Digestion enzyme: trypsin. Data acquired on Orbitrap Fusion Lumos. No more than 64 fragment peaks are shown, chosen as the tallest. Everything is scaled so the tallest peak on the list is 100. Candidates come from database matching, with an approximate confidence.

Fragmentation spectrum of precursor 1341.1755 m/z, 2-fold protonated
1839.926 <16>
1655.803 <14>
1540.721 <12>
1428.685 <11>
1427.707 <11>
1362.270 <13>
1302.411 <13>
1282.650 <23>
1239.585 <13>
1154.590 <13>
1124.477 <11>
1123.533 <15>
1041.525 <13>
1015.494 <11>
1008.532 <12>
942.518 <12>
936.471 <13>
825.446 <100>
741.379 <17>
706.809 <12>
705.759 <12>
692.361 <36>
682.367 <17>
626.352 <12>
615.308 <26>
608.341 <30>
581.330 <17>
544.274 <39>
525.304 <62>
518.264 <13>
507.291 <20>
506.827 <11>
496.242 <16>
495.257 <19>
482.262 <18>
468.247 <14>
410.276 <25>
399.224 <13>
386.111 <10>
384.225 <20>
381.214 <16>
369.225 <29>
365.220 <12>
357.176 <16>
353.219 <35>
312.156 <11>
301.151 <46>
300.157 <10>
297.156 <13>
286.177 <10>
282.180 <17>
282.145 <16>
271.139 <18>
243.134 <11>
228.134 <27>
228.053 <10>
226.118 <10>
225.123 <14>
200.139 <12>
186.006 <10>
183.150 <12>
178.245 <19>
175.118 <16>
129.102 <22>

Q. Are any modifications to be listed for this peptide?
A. Yes, the following: carbamidomethylation on C14.

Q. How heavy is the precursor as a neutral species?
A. (m/z − 1.00728) × 2 = 2680.336 Da.

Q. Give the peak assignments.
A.
- 301.151: y3 +PNA
- 544.274: y5 +KD
- 615.308: y6 +A
- 825.446: y8 +PL
- 1041.525: y10 +SE
- 1428.685: y13 +NC(+57.02)I
- 1655.803: y15 +VQ
- 1839.926: y17 +LA
- 243.134: b2 +EI
- 300.157: b3 +G
- 399.224: b4 +V
- 626.352: b6 +NL
- 936.471: y9-H2O
- 225.123: b2-H2O
- 282.145: b3-H2O
- 381.214: b4-H2O
- 495.257: b5-H2O
- 496.242: b5-NH3
- 608.341: b6-H2O
- 1008.532: b10-H2O
- 271.139: internal GVN
- 282.180: internal PLA
- 357.176: internal NLE
- 384.225: internal IGVN
- 410.276: internal PLAK
- 525.304: internal PLAKD

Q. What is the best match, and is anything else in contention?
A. EIGVNLESLAVQNC(+57.02)ISEPLAKDPNA
ID confidence: 0.99

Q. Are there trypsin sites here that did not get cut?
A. Count: 1. Location: after K21.